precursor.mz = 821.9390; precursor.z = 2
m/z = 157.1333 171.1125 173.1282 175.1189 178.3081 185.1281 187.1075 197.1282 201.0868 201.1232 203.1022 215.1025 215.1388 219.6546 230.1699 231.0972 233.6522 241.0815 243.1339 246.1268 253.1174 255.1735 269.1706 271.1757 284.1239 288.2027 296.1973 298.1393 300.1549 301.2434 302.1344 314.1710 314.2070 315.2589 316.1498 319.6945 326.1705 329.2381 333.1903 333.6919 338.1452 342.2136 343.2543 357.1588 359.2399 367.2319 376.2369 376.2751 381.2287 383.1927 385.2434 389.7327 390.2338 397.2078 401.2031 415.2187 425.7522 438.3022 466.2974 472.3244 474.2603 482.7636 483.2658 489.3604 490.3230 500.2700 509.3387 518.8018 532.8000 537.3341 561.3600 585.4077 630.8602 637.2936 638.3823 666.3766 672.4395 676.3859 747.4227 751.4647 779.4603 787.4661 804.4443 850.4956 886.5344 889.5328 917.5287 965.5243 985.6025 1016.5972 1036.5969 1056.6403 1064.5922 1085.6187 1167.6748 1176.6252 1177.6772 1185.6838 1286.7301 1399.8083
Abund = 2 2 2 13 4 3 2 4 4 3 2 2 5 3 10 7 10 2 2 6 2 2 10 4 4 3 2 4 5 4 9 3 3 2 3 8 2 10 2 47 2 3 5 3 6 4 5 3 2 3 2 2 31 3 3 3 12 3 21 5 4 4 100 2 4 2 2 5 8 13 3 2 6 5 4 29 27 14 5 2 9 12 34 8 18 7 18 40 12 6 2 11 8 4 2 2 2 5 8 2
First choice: [+229.1629]-LFADAGLVC[+57.0215]ITSF
Confidence: good
Modifications: a TMT 6/10/11-plex tag on the N-terminus and carbamidomethylation on C9
Monoisotopic mass: 1641.8639 Da
Precursor error: -0.3 ppm
Intensity explained: 14%
Precursor neutral mass: 1641.863 Da
Cleavage: one end was not made by the enzyme
Matched peaks: 230.1699 is cleaved tag; 253.1174 is y_2; 315.2589 is a_1; 343.2543 is b_1; 490.3230 is b_2; 561.3600 is b_3; 676.3859 is b_4; 747.4227 is b_5; 804.4443 is b_6; 889.5328 is a_7; 917.5287 is b_7; 1016.5972 is b_8; 1176.6252 is b_9

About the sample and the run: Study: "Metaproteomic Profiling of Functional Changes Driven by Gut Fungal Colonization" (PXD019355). Source organism: Mus musculus. Sample conditions: material: jejunal tissue. Protease: trypsin. For these measurements the instrument was Orbitrap Fusion Lumos and fragmentation was done by HCD.